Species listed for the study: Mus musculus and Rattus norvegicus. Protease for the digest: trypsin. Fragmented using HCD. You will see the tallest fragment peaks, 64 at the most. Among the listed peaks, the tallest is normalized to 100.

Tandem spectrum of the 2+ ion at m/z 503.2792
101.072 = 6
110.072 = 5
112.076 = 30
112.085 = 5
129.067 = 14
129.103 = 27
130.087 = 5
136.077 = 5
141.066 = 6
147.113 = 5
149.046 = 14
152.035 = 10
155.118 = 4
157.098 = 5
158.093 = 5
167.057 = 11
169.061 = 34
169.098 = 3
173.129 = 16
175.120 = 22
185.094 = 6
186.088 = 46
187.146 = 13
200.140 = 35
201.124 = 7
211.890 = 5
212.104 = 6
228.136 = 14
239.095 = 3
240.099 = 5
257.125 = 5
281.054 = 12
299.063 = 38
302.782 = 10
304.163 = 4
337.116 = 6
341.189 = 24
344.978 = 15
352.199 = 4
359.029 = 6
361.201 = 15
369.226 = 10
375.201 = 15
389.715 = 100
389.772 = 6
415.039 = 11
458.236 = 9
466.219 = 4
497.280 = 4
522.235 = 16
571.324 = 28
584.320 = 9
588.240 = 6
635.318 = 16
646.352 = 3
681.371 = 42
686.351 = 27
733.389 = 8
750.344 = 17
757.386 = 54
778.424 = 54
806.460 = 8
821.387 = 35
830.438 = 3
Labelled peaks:
m/z 101.072: Q immonium
m/z 129.103: a1
m/z 158.093: y1-NH3
m/z 175.120: y1
m/z 200.140: a2
m/z 228.136: b2
m/z 341.189: y6++
m/z 352.199: y3-NH3
m/z 369.226: y3
m/z 389.715: y7++
m/z 497.280: y4
m/z 584.320: y5
m/z 681.371: y6
m/z 778.424: y7
Leading candidate: K(+27.99)APPSQPPR
Match confidence: moderate
Could also be: (+27.99)-KAPPSQPPR [very weak]